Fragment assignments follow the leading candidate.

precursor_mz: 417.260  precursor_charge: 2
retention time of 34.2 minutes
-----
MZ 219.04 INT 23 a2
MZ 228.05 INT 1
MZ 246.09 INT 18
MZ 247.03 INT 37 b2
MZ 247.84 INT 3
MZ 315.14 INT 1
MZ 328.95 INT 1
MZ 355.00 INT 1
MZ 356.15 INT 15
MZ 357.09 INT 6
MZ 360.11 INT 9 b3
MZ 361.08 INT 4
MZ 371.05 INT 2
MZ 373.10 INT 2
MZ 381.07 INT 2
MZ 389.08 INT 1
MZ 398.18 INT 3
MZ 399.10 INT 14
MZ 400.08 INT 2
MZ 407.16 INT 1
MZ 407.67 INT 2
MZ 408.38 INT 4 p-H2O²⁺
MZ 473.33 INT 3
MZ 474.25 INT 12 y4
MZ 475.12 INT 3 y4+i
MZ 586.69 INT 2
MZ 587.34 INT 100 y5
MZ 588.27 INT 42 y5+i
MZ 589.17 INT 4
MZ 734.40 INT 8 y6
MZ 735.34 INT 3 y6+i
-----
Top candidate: VFIVIDK
Chance of being right: 90%
PTMs: none
Calculated mass: 832.5058 Da
Backbone bonds with an ion: 3 of 6

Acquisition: The proteins underwent trypsin digestion. Acquisition instrument: LTQ Orbitrap Velos. Fragments were measured at unit resolution, so match them within 0.5 m/z.